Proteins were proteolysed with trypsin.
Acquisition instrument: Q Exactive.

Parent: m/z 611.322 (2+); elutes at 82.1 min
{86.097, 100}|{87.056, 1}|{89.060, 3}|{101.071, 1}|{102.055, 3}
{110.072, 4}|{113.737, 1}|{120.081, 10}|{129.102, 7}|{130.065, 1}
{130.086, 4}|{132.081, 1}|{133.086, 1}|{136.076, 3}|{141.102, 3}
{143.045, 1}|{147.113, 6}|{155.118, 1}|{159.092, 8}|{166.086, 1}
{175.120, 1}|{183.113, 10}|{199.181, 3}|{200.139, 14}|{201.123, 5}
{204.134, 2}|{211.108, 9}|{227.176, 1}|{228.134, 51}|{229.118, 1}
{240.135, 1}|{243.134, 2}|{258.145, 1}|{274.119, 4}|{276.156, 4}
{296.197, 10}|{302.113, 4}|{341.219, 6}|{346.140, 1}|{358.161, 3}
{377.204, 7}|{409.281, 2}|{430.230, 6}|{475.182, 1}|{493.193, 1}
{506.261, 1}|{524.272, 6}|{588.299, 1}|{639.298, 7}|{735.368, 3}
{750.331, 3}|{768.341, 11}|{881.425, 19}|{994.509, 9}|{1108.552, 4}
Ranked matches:
* INILEDFTEK | secure
Modifications: none
Elemental formula: C55H88N12O19
What each peak is:
{86.097, 100} <imm. L/I>|{87.056, 1} <imm. N>|{89.060, 3} <?>|{101.071, 1} <?>|{102.055, 3} <imm. E>
{110.072, 4} <?>|{113.737, 1} <?>|{120.081, 10} <imm. F>|{129.102, 7} <y1-H2O>|{130.065, 1} <?>
{130.086, 4} <y1-NH3>|{132.081, 1} <?>|{133.086, 1} <?>|{136.076, 3} <?>|{141.102, 3} <?>
{143.045, 1} <?>|{147.113, 6} <y1>|{155.118, 1} <?>|{159.092, 8} <?>|{166.086, 1} <?>
{175.120, 1} <?>|{183.113, 10} <?>|{199.181, 3} <internal IL-CO>|{200.139, 14} <a2>|{201.123, 5} <?>
{204.134, 2} <?>|{211.108, 9} <b2-NH3>|{227.176, 1} <internal IL>|{228.134, 51} <b2>|{229.118, 1} <?>
{240.135, 1} <?>|{243.134, 2} <internal LE>|{258.145, 1} <y2-H2O>|{274.119, 4} <?>|{276.156, 4} <y2>
{296.197, 10} <?>|{302.113, 4} <?>|{341.219, 6} <b3>|{346.140, 1} <?>|{358.161, 3} <internal LED>
{377.204, 7} <y3>|{409.281, 2} <?>|{430.230, 6} <?>|{475.182, 1} <?>|{493.193, 1} <internal EDFT>
{506.261, 1} <y4-H2O>|{524.272, 6} <y4>|{588.299, 1} <?>|{639.298, 7} <y5>|{735.368, 3} <?>
{750.331, 3} <y6-H2O>|{768.341, 11} <y6>|{881.425, 19} <y7>|{994.509, 9} <y8>|{1108.552, 4} <y9>